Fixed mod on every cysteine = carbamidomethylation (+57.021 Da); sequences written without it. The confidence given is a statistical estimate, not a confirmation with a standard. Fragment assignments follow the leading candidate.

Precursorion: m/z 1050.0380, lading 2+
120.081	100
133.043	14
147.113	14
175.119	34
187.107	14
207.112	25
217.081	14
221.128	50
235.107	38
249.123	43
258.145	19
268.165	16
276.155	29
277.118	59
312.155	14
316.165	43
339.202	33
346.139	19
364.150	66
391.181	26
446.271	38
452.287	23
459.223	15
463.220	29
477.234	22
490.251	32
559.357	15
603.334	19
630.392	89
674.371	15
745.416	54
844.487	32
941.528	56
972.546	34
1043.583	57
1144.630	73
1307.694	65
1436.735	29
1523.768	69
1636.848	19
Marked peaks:
Imm-F 120.081
y1 175.119
b2 187.107
SF-CO internal 207.112
SE internal 217.081
SF internal 235.107
FE-CO internal 249.123
FE internal 277.118
b3-H2O 316.165
SFE-H2O internal 346.139
SFE internal 364.150
y4 446.271
b4 463.220
SFEL internal 477.234
y5 559.357
y6 630.392
y7 745.416
y8 844.487
y9 972.546
y10 1043.583
y11 1144.630
y12 1307.694
y13 1436.735
y14 1523.768
y15 1636.848
Proposed peptide: VSFELSEYTAQVDALGTLR
P(correct): 99%
PTMs: none | Monoisotopic mass: 2098.0582 Da | Error: +1.5 ppm | Precursor neutral mass: 2098.061 Da | Order not fixed by the main ion series: V1-S2, F3-E4, G16-L18

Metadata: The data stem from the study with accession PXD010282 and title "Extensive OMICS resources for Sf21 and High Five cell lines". Species listed for the study: Spodoptera frugiperda and Trichoplusia ni. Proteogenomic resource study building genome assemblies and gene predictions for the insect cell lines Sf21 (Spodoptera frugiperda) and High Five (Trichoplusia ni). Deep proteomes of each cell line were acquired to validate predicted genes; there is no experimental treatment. Sample details: strain: Sf21; material: cells; extract: tryptic peptides, high pH reversed-phase prefractionated; method: MaxQuant Andromeda peak list, HCD FTMS. The sample was digested using trypsin. The software merged each recognised isotope cluster into one peak at charge 1.